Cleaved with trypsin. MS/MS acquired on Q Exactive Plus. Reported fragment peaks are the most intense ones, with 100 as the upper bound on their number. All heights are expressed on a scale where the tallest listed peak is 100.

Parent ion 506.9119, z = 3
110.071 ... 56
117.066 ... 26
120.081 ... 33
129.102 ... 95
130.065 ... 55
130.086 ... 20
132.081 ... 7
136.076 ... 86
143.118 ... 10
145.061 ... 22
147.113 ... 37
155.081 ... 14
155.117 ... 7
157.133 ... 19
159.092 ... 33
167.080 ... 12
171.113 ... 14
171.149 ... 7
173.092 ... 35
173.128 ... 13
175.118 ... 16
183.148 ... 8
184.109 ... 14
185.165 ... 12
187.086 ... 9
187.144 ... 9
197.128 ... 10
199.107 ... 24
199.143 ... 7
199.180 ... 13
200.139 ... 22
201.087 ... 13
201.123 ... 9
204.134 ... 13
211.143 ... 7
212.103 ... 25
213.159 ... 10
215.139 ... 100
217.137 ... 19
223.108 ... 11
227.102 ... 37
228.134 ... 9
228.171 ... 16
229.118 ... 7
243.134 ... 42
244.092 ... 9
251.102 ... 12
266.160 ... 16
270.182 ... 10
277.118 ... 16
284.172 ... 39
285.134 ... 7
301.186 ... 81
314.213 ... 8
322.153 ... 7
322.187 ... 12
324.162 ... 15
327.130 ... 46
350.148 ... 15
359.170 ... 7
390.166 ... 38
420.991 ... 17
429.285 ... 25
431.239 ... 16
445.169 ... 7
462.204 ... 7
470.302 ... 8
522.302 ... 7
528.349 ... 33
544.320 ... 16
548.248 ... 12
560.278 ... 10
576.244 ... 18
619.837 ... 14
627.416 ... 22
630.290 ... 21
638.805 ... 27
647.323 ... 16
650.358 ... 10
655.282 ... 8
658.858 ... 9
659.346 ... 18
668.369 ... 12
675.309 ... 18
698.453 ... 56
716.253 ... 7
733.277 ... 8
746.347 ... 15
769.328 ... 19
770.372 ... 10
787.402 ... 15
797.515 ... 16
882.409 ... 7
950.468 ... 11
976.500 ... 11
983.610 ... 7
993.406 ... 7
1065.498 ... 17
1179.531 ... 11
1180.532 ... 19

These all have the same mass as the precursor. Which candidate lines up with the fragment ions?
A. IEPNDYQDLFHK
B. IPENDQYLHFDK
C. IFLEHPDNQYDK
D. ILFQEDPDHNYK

Option A. Counting the matched b and y ions gives 11 for A, 6 for B, 1 for C and 2 for D.

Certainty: 0.99
Identified fragments:
110.07	imm H
120.08	imm F
129.10	y1-H2O
130.09	y1-NH3
136.08	imm Y
147.11	y1
215.14	a2
243.13	b2
266.16	y2-H2O
284.17	y2
327.13	internal PND
431.24	y3
544.32	y4
630.29	y10-NH3(2+)
638.81	y10(2+)
659.35	y5
733.28	internal PNDYQD
770.37	y6-NH3
787.40	y6
950.47	y7
1065.50	y8
1179.53	y9
Probably co-isolated: GSPEYWVAVVKPGK, charge 3, m/z 506.28; its peaks: b2 145.06, y2 204.13, y3 301.19, y4 429.29, y5 528.35, y6 627.42, y7 698.45